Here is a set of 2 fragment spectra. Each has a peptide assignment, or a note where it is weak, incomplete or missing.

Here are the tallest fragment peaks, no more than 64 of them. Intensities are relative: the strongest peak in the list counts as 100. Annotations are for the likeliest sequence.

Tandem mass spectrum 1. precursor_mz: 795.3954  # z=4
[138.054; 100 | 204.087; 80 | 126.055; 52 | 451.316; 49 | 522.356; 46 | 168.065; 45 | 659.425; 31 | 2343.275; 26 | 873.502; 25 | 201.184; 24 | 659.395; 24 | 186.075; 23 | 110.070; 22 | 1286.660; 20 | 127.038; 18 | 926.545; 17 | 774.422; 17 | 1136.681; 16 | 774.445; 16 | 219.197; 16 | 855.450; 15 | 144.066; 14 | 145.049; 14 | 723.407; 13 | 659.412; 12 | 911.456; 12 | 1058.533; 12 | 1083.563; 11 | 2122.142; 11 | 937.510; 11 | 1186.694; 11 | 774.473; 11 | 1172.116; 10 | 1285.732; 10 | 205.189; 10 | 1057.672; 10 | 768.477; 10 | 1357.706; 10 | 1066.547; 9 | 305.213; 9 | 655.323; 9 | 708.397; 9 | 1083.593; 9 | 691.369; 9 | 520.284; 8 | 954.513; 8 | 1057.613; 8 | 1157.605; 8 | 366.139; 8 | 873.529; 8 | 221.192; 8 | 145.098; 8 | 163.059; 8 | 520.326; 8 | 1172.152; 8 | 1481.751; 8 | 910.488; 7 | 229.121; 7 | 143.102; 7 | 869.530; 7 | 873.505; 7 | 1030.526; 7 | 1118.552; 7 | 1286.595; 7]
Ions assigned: no ion series assigned
Likeliest peptide: none found
Precursor neutral mass: 3177.552 Da

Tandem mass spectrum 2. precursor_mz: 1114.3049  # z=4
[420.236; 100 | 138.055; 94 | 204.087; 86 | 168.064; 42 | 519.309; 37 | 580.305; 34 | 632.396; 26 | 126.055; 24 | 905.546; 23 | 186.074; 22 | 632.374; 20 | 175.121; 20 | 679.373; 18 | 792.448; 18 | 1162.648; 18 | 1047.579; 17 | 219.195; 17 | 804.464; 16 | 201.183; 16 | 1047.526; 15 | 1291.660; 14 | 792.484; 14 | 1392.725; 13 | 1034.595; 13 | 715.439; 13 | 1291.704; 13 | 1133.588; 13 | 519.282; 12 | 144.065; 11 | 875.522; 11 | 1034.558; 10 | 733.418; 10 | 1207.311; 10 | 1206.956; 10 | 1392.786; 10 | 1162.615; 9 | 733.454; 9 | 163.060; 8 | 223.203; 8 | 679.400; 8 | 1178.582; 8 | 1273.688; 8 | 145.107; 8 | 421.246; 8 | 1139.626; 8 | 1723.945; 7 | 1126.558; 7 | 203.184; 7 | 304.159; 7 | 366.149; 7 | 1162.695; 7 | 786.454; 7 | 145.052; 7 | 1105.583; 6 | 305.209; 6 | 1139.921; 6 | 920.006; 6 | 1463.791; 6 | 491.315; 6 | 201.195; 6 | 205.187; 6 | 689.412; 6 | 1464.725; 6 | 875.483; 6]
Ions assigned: no ion series assigned
Likeliest peptide: no reliable match
Precursor neutral mass: 4453.190 Da

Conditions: Source organism: Felis catus. Digested with trypsin. Note that the instrument was TripleTOF 5600.